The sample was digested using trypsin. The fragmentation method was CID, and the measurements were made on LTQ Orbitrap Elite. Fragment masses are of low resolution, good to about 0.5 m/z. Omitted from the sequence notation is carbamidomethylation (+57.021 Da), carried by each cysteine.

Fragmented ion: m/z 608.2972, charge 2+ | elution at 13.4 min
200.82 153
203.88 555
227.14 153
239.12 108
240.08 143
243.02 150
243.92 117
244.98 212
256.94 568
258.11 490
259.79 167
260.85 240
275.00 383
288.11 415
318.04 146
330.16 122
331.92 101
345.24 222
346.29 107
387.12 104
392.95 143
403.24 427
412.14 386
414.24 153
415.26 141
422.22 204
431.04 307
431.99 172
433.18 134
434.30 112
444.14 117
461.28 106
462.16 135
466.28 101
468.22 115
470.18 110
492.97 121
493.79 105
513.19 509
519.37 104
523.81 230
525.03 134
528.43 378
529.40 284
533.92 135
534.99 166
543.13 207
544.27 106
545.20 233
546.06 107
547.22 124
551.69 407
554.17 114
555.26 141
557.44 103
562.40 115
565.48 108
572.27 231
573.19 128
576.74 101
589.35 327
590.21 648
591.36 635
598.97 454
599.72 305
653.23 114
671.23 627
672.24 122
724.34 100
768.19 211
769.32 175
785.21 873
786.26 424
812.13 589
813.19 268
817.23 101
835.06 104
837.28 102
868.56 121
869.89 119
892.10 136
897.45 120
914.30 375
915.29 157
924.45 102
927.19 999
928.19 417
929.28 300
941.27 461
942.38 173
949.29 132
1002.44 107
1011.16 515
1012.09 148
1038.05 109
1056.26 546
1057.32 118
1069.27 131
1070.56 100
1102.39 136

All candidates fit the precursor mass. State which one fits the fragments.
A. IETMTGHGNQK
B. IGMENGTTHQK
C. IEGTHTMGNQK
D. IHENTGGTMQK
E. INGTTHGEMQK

B, sequence IGMENGTTHQK.

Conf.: 0.99
Matched peaks: 785.21 y7, 671.23 y6, 256.94 y2-18, 513.19 y4, 941.27 b9, 598.97 prec-18^2+, 786.26 y7 iso1, 551.69 y10^2+, 412.14 y3, 275.00 y2, 914.30 y8, 431.04 b4, 545.20 b5, 942.38 b9 iso1, 915.29 y8 iso1, 1102.39 y10, 1069.27 b10, 672.24 y6 iso1, 653.23 y6-18, 546.06 b5 iso1